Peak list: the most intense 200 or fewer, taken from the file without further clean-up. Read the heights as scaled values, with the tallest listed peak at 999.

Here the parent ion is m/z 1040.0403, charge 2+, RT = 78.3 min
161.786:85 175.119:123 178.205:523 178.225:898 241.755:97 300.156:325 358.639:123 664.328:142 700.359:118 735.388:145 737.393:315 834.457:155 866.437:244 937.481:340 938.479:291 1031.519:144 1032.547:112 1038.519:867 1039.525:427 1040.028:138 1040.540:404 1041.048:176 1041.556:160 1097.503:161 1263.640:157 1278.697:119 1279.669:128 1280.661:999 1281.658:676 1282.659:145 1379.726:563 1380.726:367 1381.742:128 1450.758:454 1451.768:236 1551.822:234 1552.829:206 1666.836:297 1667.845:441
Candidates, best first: {"EGLIDTAVK(gg)TAETGYIQR": "99%"}
Mods: a diglycine remnant of ubiquitin on K9 | Theoretical neutral mass: 2078.0644 Da | Bond coverage: 10 of 17 | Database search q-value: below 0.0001 | From protein: DNA-directed RNA polymerase II subunit RPB1 (POLR2A, P24928) | Location: 845-862
Fragment ions: 175.119 is y1 | 737.393 is y6 | 866.437 is y7 | 937.481 is y8 | 1280.661 is y10 | 1379.726 is y11 | 1450.758 is y12 | 1551.822 is y13 | 1666.836 is y14 | 300.156 is b3 | 700.359 is b7 | 1263.640 is y10-NH3 | 1031.519 is prec-NH3^2 | 938.479 is y8 isotope | 1281.658 is y10 isotope | 1282.659 is y10 2nd isotope | 1380.726 is y11 isotope | 1451.768 is y12 isotope | 1552.829 is y13 isotope | 1667.845 is y14 isotope

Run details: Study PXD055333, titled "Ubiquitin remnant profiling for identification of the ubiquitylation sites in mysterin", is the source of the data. Organism of origin: Homo sapiens. Recorded for this sample: strain: HEK293T; material: cells; genotype: mysterin RING finger mutant (H4014N) overexpression; extract: K-ε-GG ubiquitin remnant peptide enrichment. The digest was prepared with trypsin. Spectra were recorded on Orbitrap Fusion Lumos using HCD fragmentation.